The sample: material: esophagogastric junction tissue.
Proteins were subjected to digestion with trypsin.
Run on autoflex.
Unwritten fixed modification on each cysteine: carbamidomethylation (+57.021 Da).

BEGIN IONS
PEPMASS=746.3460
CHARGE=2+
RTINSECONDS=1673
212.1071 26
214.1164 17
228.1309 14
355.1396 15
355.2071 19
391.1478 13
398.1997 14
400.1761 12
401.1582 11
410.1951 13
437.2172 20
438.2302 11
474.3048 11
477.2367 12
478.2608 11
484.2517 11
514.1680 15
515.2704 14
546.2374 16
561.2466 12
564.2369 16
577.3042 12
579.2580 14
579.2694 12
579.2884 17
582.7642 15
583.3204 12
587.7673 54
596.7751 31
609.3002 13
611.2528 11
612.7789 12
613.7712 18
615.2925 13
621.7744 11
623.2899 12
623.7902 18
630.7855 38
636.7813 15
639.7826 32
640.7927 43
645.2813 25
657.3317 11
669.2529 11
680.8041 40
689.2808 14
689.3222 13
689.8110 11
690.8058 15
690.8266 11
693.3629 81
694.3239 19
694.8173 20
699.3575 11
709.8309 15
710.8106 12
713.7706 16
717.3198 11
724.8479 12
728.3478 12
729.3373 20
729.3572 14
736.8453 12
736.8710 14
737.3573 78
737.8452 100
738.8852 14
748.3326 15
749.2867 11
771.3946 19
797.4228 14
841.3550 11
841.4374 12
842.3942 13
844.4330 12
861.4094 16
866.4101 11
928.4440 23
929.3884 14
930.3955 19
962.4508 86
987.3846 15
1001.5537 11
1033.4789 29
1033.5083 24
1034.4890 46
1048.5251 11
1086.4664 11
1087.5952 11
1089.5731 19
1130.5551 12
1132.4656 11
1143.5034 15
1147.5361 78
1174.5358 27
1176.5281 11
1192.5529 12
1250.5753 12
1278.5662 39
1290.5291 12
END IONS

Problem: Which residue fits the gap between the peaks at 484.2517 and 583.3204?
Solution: The two peaks differ by 99.0687; this matches valine (V), residue mass 99.0684.

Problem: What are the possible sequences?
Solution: NVMNATDYVEHAK
Certainty: 99%

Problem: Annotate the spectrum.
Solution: b_2 at 214.1164 | y_3 at 355.2071 | y_4 at 484.2517 | y_5 at 583.3204 | y_11-18^2+ at 630.7855 | y_11^2+ at 639.7826 | y_12-17^2+ at 680.8041 | y_12^2+ at 689.3222 | y_6-17 at 729.3572 | precursor-18^2+ at 737.3573 | precursor-17^2+ at 737.8452 | y_7 at 861.4094 | y_8 at 962.4508 | y_9 at 1033.5083 | y_10 at 1147.5361 | y_11 at 1278.5662